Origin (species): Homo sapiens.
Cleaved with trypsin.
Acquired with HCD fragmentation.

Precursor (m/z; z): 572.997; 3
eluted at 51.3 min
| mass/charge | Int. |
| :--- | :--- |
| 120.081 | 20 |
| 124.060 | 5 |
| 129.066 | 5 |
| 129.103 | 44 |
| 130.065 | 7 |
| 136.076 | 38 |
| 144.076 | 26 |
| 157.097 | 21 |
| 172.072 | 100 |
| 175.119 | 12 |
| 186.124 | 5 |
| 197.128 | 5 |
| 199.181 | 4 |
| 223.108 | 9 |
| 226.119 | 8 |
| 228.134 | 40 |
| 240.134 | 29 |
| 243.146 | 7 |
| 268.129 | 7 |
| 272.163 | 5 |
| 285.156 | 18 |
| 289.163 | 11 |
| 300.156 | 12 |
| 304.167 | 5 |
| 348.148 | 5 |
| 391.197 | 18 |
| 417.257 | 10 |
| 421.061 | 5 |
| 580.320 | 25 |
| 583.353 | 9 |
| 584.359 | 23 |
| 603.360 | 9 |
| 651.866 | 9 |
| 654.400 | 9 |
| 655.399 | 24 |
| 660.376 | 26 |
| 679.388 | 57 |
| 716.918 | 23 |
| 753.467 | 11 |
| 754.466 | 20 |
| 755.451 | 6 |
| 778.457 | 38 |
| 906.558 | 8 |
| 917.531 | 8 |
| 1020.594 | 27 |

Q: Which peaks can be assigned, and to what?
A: 175.119 [y1]; 289.163 [y3]; 417.257 [y4]; 580.320 [y5]; 679.388 [y6]; 778.457 [y7]; 906.558 [y8]; 1020.594 [y9]; 660.376 [y12²⁺]; 716.918 [y13²⁺]; 172.072 [b1]; 285.156 [b2]; 651.866 [y12-NH3²⁺]; 268.129 [b2-NH3]; 144.076 [a1]; 186.124 [int KG]; 228.134 [int IN]; 243.146 [int NK]; 300.156 [int IDA]; 136.076 [imm. Y]

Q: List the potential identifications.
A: [Carbamyl]-QIIDAINKVVYKGGR [0.99]

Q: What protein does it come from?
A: Collagen alpha-3(VI) chain (COL6A3, P12111), residues 1701 to 1715.

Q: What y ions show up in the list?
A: y1, y3, y4, y5, y6, y7, y8, y9, y12 and y13.